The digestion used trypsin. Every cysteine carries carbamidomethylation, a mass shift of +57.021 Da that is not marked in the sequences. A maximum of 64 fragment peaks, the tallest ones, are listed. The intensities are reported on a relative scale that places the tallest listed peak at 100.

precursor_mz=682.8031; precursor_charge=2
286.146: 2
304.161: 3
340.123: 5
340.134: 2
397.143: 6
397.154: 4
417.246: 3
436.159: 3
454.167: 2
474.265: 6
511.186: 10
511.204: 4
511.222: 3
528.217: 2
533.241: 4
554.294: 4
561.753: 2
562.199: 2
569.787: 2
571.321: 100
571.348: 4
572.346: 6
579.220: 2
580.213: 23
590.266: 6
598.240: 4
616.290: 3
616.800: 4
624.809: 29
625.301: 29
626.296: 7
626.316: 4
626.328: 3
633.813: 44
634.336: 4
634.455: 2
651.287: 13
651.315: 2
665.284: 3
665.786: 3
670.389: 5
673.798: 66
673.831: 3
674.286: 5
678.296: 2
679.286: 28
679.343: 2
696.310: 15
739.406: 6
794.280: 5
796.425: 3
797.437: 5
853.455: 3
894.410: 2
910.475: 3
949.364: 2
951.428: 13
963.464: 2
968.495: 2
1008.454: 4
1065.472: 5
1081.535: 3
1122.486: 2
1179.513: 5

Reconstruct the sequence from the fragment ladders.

Since the precursor at m/z 682.8031 has charge 2+, its neutral mass is 1363.592 Da.

y series, reading in from the C-terminus, initial value water plus a proton (19.018):
y2 304.161: +285.143 = a gap, perhaps E + R, or V + W
y3 417.246: +113.085 = L/I
y4 474.265: +57.019 = G
y5 571.321: +97.056 = P
y6 670.389: +99.068 = V
y 894.410: +224.021 = an unread stretch
y 951.428: +57.018 = G
y 1008.454: +57.026 = G
y 1065.472: +57.018 = G
y 1122.486: +57.014 = G
y 1179.513: +57.027 = G
End of the y ladder to MH+: 185.09 = a gap, perhaps A + N, or G + Q

b ladder, starting at 1.007 for a proton, read from the N-terminus:
b 528.217: +527.210 = an unread stretch
b 794.280: +266.063 = an unread stretch

Across the two ladders, b 528.217 to the complement of y 894.410: 57.02 = G
Across the two ladders, b 528.217 to the complement of y 670.389: 167.00 = S(+79.97)

So far the sequence reads [185.09 Da]GGGGGGS[+79.9663]VPGL[285.143 Da], with masses in place of the unread parts. Each L may be isoleucine.

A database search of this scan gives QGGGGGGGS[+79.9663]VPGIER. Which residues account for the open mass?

QG weighs 185.080, for the gap of 185.09.
ER weighs 285.144, for the gap of 285.143.
Its calculated mass is 1363.588 Da, and the precursor gives 1363.592.

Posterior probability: 99%
Fragment ions:
y2+: 304.161
b5-NH3+: 340.123
b6-NH3+: 397.143
y3+: 417.246
b7-NH3+: 454.167
y4+: 474.265
b8-NH3+: 511.186
b8+: 528.217
y11++: 533.241
y5-NH3+: 554.294
y12++: 561.753
y14-H3PO4++: 569.787
y5+: 571.321
y13++: 590.266
precursor-H3PO4++: 633.813
y6+: 670.389
precursor-H2O++: 673.798
precursor-NH3++: 674.286
b10-H3PO4+: 696.310
y7-H3PO4+: 739.406
b10+: 794.280
y8-H3PO4+: 796.425
y9-H3PO4+: 853.455
y8+: 894.410
y10-H3PO4+: 910.475
y9+: 951.428
b13-H3PO4+: 963.464
y10+: 1008.454
y11+: 1065.472
y13-H3PO4+: 1081.535
y12+: 1122.486
y13+: 1179.513